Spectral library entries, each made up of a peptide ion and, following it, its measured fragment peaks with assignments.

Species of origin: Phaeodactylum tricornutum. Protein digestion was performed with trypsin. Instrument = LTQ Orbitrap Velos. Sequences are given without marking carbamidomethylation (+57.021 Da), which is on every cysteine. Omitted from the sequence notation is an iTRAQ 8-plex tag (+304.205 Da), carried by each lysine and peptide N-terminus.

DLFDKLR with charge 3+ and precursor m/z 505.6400
141.094 11 / 143.101 10 / 145.109 14 / 147.109 13 / 153.108 12 / 158.092 10 y1-NH3+
159.104 12 / 161.110 14 / 163.111 10 / 175.119 64 y1+ / 201.183 29 / 203.184 18
205.190 15 / 219.194 29 / 221.194 17 / 223.200 11 / 271.178 10 y2-NH3+ / 288.204 8 y2+
305.208 25 / 360.753 75 y3++ / 392.240 7 a1+ / 413.743 9 / 416.298 7 / 420.237 99 b1+
442.277 12 / 449.248 8 / 451.315 24 / 451.932 8 / 452.279 15 / 508.333 8
533.321 36 b2+ / 534.315 8 / 538.346 20 / 547.844 9 / 548.343 96 y6++ / 597.348 8
605.856 100 / 613.857 8 / 614.359 42 b5++ / 646.855 11 / 648.366 10 / 648.866 27
656.899 9 / 670.901 10 b6++ / 674.896 15 / 675.390 18 / 675.894 22 / 676.902 29
680.393 7 b3+ / 683.901 24 / 684.904 41 / 685.908 52 / 704.394 7 / 760.377 11
791.474 7 / 795.414 46 b4+ / 818.503 7 y4-NH3+ / 831.411 9 / 982.591 7 y5+ / 1064.592 8
1066.582 9 / 1095.703 7 / 1210.710 23 / 1211.693 17
Assignment confidence: almost certain

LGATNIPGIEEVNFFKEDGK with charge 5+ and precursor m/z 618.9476
102.055 7 Imm-E / 155.081 11 internal PG / 200.139 5 / 201.184 6 / 216.098 7 internal TN / 219.194 12
223.200 7 / 226.117 4 / 240.171 5 / 259.092 4 internal EE / 268.166 8 internal IPG / 305.210 12 tag ion
315.197 9 / 324.204 5 / 366.712 5 / 372.219 15 / 381.224 7 / 397.208 16 internal PGIE
418.294 13 b1+ / 437.767 20 / 451.315 10 y1+ / 475.316 10 b2+ / 508.335 22 y2+ / 514.307 6
526.249 22 internal PGIEE / 546.352 22 b3+ / 551.335 10 / 586.855 14 / 592.854 38 y5++ / 623.363 19 y3+
625.318 10 internal PGIEEV / 629.390 10 b4-H2O+ / 643.399 8 / 647.400 12 b4+ / 665.885 6 / 666.388 37 y6++
696.298 11 / 732.417 14 / 733.402 10 / 734.064 14 / 739.423 8 / 739.736 100 y14+++
739.924 27 y7++ / 743.433 7 b5-H2O+ / 752.406 18 y4+ / 761.442 100 b5+ / 788.432 5 y8-NH3++ / 791.389 24
796.945 40 y8++ / 809.378 5 / 845.500 12 / 846.483 13 y9++ / 856.519 16 b6-H2O+ / 874.527 41 b6+
886.430 7 / 903.946 9 / 910.426 11 / 910.997 11 y10++ / 911.516 10 / 956.999 7
957.501 10 / 975.521 13 y11++ / 976.511 5 / 1060.574 6 y13++
Assignment confidence: almost certain

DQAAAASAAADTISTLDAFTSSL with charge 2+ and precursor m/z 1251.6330
108.687 9 / 110.186 12 / 127.347 11 / 133.004 10 / 170.054 12 / 171.077 22
187.143 23 / 205.192 17 / 212.103 16 / 229.119 13 internal LD / 255.494 10 / 265.921 13
274.108 14 / 284.159 26 / 288.123 14 / 291.254 12 / 300.158 18 / 357.144 13
381.198 14 / 405.179 13 / 414.539 12 / 416.723 22 / 420.236 80 b1+ / 451.237 80
464.117 12 / 486.753 94 / 531.281 49 / 548.297 35 b2+ / 561.884 13 / 566.801 20
589.819 15 / 619.330 63 b3+ / 634.247 12 / 675.326 18 / 690.367 98 b4+ / 711.453 11
761.406 97 b5+ / 762.397 25 / 792.898 13 / 832.440 100 b6+ / 868.308 16 / 882.465 16
901.462 36 b7-H2O+ / 919.472 40 b7+ / 962.476 18 / 972.506 26 b8-H2O+ / 990.518 51 b8+ / 1061.561 56 b9+
1132.589 41 b10+ / 1247.610 43 b11+ / 1248.598 19 / 1330.645 23 b12-H2O+ / 1348.659 21 b12+ / 1453.174 16
Assignment confidence: almost certain

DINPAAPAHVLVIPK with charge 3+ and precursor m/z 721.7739
110.071 39 Imm-H / 136.075 5 / 139.086 4 / 141.094 7 / 143.101 6 / 145.102 9
147.109 5 / 149.116 4 / 157.097 4 / 159.103 4 / 161.111 5 / 169.096 3 internal PA
175.119 4 / 201.184 15 / 203.183 3 / 213.087 4 / 213.160 3 internal VL / 219.194 13
221.194 7 / 223.201 3 / 240.135 3 internal PAA / 278.161 7 / 305.210 28 tag ion / 306.155 8 internal PAH
307.143 11 / 322.237 5 / 372.712 7 / 381.163 4 / 405.224 6 internal PAHV / 408.230 9
420.235 12 b1+ / 443.748 6 / 451.314 20 y1+ / 518.311 5 internal PAHVL / 533.320 8 b2+ / 547.364 7
548.368 100 y2+ / 555.374 4 y7++ / 582.326 33 / 588.384 12 / 595.823 3 / 596.323 67 b9++
631.859 7 / 639.419 5 y9++ / 645.857 45 b10++ / 647.362 27 b3+ / 657.375 9 / 661.453 20 y3+
688.404 5 / 699.378 3 / 702.399 46 b11++ / 716.453 3 / 737.938 3 / 751.933 21 b12++
760.523 14 y4+ / 808.477 3 b13++ / 815.453 14 b5+ / 858.493 4 a6+ / 873.604 26 y5+ / 886.491 43 b6+
972.671 6 y6+ / 1002.586 4 / 1054.580 28 b8+ / 1138.697 6
Assignment confidence: almost certain

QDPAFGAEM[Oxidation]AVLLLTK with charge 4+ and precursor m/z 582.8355
159.113 18 / 187.108 19 / 201.184 10 / 212.103 56 / 219.194 14 / 229.118 9
230.113 15 / 276.685 9 y2++ / 305.209 20 tag ion / 308.147 11 / 309.151 14 / 318.148 9 internal M[Oxidation]AV
323.177 48 / 326.159 13 / 327.161 19 / 358.696 11 / 359.156 15 / 383.247 10
404.279 10 / 416.178 33 / 416.744 9 / 418.792 11 / 433.268 22 b1+ / 435.270 10
442.269 11 / 451.316 87 y1+ / 460.743 13 / 467.312 23 / 496.263 9 / 515.249 10
547.809 10 / 548.296 82 b2+ / 550.298 31 / 551.318 9 / 552.364 98 y2+ / 555.356 11
560.781 21 / 564.396 14 / 566.363 37 / 566.615 18 / 568.359 19 / 575.250 9
576.333 26 / 609.355 16 / 614.688 9 / 634.298 52 / 647.439 10 y3-H2O+ / 649.367 59
651.425 11 / 665.447 55 y3+ / 669.817 34 / 716.384 80 b4+ / 719.354 14 / 719.871 9
748.435 15 / 760.520 9 y4-H2O+ / 778.533 31 y4+ / 805.456 100 / 863.456 18 b5+ / 891.617 27 y5+
920.477 11 b6+ / 934.501 64 / 1066.566 9 / 1120.542 9 b8+
Assignment confidence: almost certain

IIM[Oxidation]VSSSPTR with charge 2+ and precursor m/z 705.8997
110.071 7 / 112.087 7 Imm-R-NH3 / 129.102 6 / 139.086 6 / 141.094 16 / 143.101 18
145.108 15 / 147.109 10 / 149.116 6 / 157.097 23 / 158.081 19 / 159.104 21
160.088 14 / 161.110 49 / 162.094 28 / 175.119 43 y1+ / 201.183 29 / 203.183 17
205.190 11 / 219.194 25 / 221.195 8 / 223.200 5 / 259.138 7 y2-NH3+ / 304.226 9
305.210 27 tag ion / 313.187 6 / 322.236 7 / 356.193 39 y3-NH3+ / 373.218 18 y3+ / 390.298 23 a1+
417.290 5 / 418.293 75 b1+ / 443.224 13 y4-NH3+ / 460.251 9 y4+ / 503.383 16 a2+ / 531.376 19 b2+
547.285 13 y5+ / 602.290 6 / 614.414 7 b3-CH4SO+ / 634.314 26 y6+ / 660.374 5 / 673.899 33 p-CH4SO++
678.407 6 b3+ / 733.383 24 y7+ / 759.360 6 / 816.420 51 y8-CH4SO+ / 873.450 7 / 880.419 5 y8+
886.457 5 / 929.505 90 y9-CH4SO+ / 939.489 11 / 993.512 6 y9+ / 1024.572 5 / 1042.589 100
1091.561 5 / 1106.572 7 / 1107.589 7 / 1126.593 5 / 1128.610 10 / 1198.670 6
1200.687 13 / 1202.692 18 / 1204.694 9 / 1206.704 6
Assignment confidence: almost certain